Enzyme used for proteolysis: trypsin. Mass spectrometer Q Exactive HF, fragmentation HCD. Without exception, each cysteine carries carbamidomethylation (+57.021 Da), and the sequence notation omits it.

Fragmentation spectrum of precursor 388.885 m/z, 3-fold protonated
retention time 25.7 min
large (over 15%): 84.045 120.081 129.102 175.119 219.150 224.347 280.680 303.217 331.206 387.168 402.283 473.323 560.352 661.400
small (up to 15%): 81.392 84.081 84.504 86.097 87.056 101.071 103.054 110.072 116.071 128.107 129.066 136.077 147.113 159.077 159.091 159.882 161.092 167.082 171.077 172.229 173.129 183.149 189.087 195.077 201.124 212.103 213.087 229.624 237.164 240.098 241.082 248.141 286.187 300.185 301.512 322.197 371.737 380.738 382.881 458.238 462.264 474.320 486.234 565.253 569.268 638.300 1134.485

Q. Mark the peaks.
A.
mz,ion
175.119,y(1)
303.217,y(2)
402.283,y(3)
473.323,y(4)
237.164,y(4) 2+
560.352,y(5)
280.680,y(5) 2+
661.400,y(6)
331.206,y(6) 2+
380.738,y(7) 2+
286.187,y(2)-NH3
322.197,y(6)-H2O 2+
371.737,y(7)-H2O 2+
240.098,b(2)-H2O
241.082,b(2)-NH3
387.168,b(3)-H2O
486.234,b(4)-H2O
101.071,a(1)
382.881,parent-H2O 3+
159.077,internal SA
161.092,internal TS-CO
171.077,internal TS-H2O
173.129,internal VT-CO
189.087,internal TS
201.124,internal VT
84.045,immonium E-H2O
84.081,immonium K-NH3
120.081,immonium F

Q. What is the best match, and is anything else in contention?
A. QEFVTSAVKR (0.99)

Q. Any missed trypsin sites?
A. 1 skipped, after K9.

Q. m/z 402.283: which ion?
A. The peak at m/z 402.283 is assigned to y(3), which represents the last 3 residues (VKR), charge 1+.

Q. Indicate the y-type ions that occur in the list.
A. y1, y2, y3, y4, y5, y6 and y7.